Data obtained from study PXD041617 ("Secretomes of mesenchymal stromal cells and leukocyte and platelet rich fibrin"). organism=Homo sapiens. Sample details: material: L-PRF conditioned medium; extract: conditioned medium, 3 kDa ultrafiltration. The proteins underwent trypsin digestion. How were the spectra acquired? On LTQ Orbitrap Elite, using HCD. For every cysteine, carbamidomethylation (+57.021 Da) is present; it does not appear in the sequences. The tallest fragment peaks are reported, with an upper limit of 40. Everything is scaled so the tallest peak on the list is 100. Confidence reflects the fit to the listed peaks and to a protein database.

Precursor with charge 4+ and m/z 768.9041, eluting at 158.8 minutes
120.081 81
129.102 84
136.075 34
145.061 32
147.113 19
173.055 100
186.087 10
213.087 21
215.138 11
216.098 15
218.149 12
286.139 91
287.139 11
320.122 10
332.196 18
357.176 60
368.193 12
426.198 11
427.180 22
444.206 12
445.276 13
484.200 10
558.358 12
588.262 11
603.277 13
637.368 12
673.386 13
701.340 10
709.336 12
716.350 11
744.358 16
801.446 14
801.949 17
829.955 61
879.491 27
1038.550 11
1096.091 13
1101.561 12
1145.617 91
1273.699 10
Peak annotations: 173.055 is b1, 1145.617 is y10, 286.139 is b2, 129.102 is y1-H2O, 120.081 is imm(F), 829.955 is y16++, 357.176 is b3, 145.061 is a1, 879.491 is y17++, 427.180 is int(PDVD), 213.087 is int(PD), 147.113 is y1, 332.196 is y3, 801.949 is y15++ isotope, 216.098 is int(SQ), 801.446 is y15++, 445.276 is y4, 673.386 is y6, 444.206 is b4, 558.358 is y5, 218.149 is y2, 588.262 is int(PEFVD), 426.198 is b4-H2O, 484.200 is int(PDVDG), 186.087 is int(NA), 320.122 is int(DGF)
Call: [+43.0058]-ELASQPDVDGFLVGGASLKPEFVDIINAK, fairly confident
Modified residues: carbamylation on the N-terminus | Chemical formula: C138H218N34O45 | Calculated mass: 3071.5815 Da | Bonds covered: 14 of 28 | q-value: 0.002 | From protein: Triosephosphate isomerase (TPI1, P60174) | Order taken from the database: Q5-L12, G15-K19, P20-V23